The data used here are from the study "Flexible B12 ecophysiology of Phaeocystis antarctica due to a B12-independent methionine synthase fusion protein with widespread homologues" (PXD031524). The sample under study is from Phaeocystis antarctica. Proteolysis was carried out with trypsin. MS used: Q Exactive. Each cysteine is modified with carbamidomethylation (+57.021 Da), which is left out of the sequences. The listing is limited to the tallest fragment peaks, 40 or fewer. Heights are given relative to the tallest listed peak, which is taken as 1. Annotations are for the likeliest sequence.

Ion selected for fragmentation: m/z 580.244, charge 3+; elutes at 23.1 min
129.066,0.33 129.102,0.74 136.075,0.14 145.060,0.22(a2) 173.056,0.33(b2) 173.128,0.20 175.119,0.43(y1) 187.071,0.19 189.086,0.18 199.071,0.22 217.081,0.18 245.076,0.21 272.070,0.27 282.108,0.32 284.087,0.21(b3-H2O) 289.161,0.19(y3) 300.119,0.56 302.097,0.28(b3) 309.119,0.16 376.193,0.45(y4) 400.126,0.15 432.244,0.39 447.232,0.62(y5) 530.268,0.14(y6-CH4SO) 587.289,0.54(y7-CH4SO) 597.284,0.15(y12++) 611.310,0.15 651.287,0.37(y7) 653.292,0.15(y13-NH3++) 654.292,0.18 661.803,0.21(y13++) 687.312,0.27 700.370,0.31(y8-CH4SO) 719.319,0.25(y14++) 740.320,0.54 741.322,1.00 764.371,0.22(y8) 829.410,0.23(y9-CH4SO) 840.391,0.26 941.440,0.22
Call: DGEDEGDKELGM(ox)ASGGR [99%]
Modified residues: oxidation on M12; Formula: C66H107N21O32S; Calculated mass: 1737.7112 Da; Bond coverage: 10 of 16; Observed mass: 1737.710 Da; Residues the ladder does not order: D1-G2, G6-E9, G11-M12